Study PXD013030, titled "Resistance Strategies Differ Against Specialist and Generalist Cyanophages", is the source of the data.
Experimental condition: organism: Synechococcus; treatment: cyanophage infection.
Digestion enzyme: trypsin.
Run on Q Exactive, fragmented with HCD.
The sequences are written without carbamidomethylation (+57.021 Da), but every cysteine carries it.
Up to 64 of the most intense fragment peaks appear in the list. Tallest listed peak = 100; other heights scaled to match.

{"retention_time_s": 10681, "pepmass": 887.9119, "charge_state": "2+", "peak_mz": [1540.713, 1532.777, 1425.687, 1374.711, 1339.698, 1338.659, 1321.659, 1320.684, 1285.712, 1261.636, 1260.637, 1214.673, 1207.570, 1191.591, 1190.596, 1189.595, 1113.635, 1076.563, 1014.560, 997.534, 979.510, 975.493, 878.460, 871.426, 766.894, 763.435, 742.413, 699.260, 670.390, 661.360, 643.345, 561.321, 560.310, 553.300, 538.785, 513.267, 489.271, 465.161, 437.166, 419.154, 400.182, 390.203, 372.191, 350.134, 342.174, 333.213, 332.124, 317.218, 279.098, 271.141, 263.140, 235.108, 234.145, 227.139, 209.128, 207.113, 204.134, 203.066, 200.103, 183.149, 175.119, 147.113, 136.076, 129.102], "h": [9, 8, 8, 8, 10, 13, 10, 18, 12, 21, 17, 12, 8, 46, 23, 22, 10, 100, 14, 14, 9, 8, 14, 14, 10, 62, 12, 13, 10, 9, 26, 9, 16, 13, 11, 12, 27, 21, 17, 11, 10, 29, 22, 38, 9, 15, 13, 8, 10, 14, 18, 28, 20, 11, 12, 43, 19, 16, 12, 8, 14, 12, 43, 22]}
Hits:
  AYDSFDPTDPLGYVSK: firm
Monoisotopic mass: 1773.8097 Da | Explained intensity: 54% | Bonds covered: 12 of 15 | Observed mass: 1773.809 Da | Cleavage: one end was not made by the enzyme | Order taken from the database: A1-Y2, P10-L11, G12-Y13
Fragment annotation: y1-H2O = 129.102; imm(Y) = 136.076; y1 = 147.113; int DS = 203.066; a2 = 207.113; y2 = 234.145; b2 = 235.108; int YV = 263.140; int YD = 279.098; b3-H2O = 332.124; y3 = 333.213; b3 = 350.134; b4-H2O = 419.154; b4 = 437.166; int DSFD = 465.161; y10^2 = 538.785; y5 = 553.300; b6 = 699.260; y7 = 763.435; y8 = 878.460; y9 = 979.510; y10 = 1076.563; y11 = 1191.591; y12 = 1338.659; y13 = 1425.687; y14 = 1540.713